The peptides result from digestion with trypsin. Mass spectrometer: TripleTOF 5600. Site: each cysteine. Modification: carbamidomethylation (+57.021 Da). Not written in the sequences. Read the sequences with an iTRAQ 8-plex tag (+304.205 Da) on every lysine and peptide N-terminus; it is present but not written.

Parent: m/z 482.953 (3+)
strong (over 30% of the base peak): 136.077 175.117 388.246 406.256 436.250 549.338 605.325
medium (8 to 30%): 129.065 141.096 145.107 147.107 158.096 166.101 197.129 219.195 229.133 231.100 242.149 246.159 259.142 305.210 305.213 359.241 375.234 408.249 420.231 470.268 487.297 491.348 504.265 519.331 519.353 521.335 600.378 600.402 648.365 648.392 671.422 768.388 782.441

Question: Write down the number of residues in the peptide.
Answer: Residues: 10.

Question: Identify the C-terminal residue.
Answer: Arginine (R).

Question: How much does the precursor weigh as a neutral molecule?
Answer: M = (m/z − 1.00728) × 3 = 1445.837 Da.

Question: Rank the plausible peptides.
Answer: TLEQALQLAR, 0.90

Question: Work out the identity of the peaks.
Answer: 175.12 -> y1, 229.13 -> y2-NH3, 246.16 -> y2, 305.21 -> cleaved tag, 359.24 -> y3, 406.26 -> b1, 470.27 -> y4-NH3, 487.30 -> y4, 491.35 -> a2, 519.35 -> b2, 600.38 -> y5, 648.39 -> b3, 671.42 -> y6, 782.44 -> y7-NH3

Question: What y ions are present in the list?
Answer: y1, y2, y3, y4, y5 and y6.

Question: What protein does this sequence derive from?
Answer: Dystonin (DST, A0ABI7WZP0), residues 5888 to 5897.

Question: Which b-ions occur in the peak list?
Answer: b1, b2 and b3.

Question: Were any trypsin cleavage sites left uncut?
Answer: No missed sites.